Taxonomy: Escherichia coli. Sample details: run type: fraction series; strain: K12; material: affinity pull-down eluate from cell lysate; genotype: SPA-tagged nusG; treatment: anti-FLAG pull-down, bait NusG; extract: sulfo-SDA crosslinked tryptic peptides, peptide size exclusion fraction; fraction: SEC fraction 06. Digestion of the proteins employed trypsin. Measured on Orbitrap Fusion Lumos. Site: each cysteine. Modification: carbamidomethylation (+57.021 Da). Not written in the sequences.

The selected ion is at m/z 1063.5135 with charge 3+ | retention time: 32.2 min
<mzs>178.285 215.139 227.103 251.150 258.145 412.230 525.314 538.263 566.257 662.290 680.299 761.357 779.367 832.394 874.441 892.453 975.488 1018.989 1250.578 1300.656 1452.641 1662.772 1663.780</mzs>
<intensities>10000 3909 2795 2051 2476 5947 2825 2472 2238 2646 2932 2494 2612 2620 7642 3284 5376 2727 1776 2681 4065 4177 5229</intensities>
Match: ELEGHNVLTHLGPEPLSDDFNGEYLHQK - probable
Mass error: -0.7 ppm
Share of listed intensity explained: 85%
Cleavages seen: 11 of 27
Protein: Formamidopyrimidine-DNA glycosylase (mutM, P05523)
Protein positions: 119-146
Order not shown by the fragments: E1-H5, T9-G12, P13-E14, P15-L16, S17-D18, D19-N21, G22-Y24, H26-K28
Marked peaks: a2 = 215.139 | PE internal = 227.103 | HL internal = 251.150 | y2-NH3 = 258.145 | y3 = 412.230 | y4 = 525.314 | a5 = 538.263 | b5 = 566.257 | b6-H2O = 662.290 | b6 = 680.299 | b7-H2O = 761.357 | b7 = 779.367 | y7 = 874.441 | b8 = 892.453 | b9-H2O = 975.488 | b19-NH3++ = 1018.989 | y10 = 1250.578 | b12 = 1300.656 | y12 = 1452.641 | y14 = 1662.772 | y14 13C = 1663.780